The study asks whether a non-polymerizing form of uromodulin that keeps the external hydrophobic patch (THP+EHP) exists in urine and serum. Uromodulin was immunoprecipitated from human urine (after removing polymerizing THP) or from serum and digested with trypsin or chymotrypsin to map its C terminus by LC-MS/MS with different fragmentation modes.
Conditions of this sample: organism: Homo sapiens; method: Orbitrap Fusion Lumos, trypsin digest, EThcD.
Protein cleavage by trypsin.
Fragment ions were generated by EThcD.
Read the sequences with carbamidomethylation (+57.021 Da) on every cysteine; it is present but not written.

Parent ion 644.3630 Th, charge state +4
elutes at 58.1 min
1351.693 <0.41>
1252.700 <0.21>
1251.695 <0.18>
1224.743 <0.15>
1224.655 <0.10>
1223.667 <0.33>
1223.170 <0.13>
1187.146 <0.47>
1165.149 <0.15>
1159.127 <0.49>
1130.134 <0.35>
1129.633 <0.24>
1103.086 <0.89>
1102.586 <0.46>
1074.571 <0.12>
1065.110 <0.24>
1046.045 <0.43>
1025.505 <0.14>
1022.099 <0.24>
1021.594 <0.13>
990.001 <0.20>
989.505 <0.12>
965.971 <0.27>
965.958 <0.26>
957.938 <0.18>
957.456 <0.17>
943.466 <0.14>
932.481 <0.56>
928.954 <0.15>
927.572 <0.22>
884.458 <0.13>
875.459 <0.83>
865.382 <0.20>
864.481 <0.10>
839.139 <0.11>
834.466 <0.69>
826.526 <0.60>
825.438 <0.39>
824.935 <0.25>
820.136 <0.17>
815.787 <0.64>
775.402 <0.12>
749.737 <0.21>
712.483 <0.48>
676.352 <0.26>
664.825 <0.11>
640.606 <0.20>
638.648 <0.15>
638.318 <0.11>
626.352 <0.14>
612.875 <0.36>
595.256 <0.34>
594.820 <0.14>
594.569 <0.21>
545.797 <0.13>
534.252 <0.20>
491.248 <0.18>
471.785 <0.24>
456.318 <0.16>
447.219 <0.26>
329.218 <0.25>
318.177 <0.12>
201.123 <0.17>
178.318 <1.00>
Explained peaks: 201.123 [internal VT], 318.177 [c3], 447.219 [c4], 534.252 [c5], 612.875 [z11^2], 676.352 [c12^2], 712.483 [z6], 775.402 [c14^2], 815.787 [c22^3], 824.935 [c15^2], 825.438 [c15^2 M+1], 826.526 [z7], 834.466 [z22^3], 875.459 [c16^2], 884.458 [c8], 927.572 [z8], 932.481 [c17^2], 989.505 [c18^2], 990.001 [c18^2 M+1], 1021.594 [z18^2], 1022.099 [z18^2 M+1], 1046.045 [c19^2], 1065.110 [z19^2], 1102.586 [c20^2], 1103.086 [c20^2 M+1], 1129.633 [z20^2], 1130.134 [z20^2 M+1], 1159.127 [c21^2], 1187.146 [z21^2], 1223.170 [c22^2], 1223.667 [c22^2 M+1], 1224.743 [z11], 1351.693 [c12]
Peptide call: GKDESRPPQPIETPVTNNIILKK
Reliability: almost certain
Other contenders: none found
Modified residues: none
Molecular formula: C113H192N32O36
Monoisotopic mass: 2573.4177 Da
Mass error: +2.0 ppm
Bonds covered: 16 of 22
Order not shown by the fragments: R6-P8, Q9-E12, T13-P14